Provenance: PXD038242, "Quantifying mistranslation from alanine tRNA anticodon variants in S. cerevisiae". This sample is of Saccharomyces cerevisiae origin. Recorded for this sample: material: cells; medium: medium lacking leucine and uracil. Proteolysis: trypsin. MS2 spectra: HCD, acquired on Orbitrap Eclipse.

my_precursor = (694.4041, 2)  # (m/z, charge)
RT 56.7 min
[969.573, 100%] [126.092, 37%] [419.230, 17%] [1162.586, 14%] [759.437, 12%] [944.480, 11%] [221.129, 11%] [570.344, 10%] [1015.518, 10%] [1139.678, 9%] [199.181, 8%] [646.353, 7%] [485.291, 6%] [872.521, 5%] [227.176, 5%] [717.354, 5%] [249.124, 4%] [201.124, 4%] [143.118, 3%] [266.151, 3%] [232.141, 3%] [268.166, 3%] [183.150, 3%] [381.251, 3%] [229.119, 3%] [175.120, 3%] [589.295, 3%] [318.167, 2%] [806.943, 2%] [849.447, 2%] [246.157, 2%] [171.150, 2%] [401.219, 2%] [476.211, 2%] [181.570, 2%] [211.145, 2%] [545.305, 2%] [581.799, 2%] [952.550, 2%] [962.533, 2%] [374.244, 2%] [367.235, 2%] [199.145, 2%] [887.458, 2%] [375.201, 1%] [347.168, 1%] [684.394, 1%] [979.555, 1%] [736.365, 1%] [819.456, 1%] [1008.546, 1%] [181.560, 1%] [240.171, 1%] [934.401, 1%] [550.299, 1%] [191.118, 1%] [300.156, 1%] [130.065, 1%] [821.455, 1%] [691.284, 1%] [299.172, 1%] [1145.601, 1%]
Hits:
1) TFK[+42.0106]PILTK[+42.0106]EAR, 0.90
Modifications: acetylation on K3 and acetylation on K8
Elemental formula: C64H106N16O18
Theoretical neutral mass: 1386.7871 Da
Precursor error: +4.7 ppm
Species: Saccharomyces cerevisiae
Precursor neutral mass: 1386.794 Da
Residues whose order the peaks leave open: T1-F2
Peak annotations:
imm K(ac)-17 126.09
imm K(ac) 143.12
y1 175.12
int PI-28 183.15
int IL-28 199.18
int PI 211.15
a2 221.13
int IL 227.18
int K[+42.0106]P-28 240.17
y2 246.16
b2 249.12
int K[+42.0106]P 268.17
int K[+42.0106]E 300.16
y3 375.20
int K[+42.0106]PI 381.25
b3-18 401.22
b3 419.23
y8(2+) 485.29
y4 545.31
y9(2+) 570.34
y5 646.35
y6 759.44
y7 872.52
y8-17 952.55
y8 969.57
y9 1139.68